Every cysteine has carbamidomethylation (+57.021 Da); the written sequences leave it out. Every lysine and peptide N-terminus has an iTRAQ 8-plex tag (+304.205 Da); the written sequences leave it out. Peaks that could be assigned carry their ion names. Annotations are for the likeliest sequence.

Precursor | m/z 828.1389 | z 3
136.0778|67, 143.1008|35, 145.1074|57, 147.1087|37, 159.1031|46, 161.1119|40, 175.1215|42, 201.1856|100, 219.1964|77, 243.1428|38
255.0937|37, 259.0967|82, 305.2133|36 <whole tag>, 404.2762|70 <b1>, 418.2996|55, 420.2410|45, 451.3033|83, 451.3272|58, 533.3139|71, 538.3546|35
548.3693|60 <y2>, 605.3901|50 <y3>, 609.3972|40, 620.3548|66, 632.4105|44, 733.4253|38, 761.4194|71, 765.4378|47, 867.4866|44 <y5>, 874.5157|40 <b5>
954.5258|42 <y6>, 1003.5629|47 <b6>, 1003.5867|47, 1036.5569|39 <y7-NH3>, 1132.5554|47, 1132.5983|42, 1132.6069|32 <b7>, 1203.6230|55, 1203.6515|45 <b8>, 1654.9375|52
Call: VLDELEEALLVSDFGPK, confident
Mods: only the fixed ones; Elemental formula: C99[13C]14H184N24[15N]2O35; Theoretical neutral mass: 2481.3828 Da; Precursor mass error: +4.9 ppm; Bonds covered: 9 of 16; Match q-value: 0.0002; Observed mass: 2481.395 Da

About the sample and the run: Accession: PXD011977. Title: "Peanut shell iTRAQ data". Species of origin: Arachis hypogaea. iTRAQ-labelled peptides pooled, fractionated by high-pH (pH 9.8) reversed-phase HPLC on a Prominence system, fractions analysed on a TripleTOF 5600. Protease: trypsin. Recorded on TripleTOF 5600.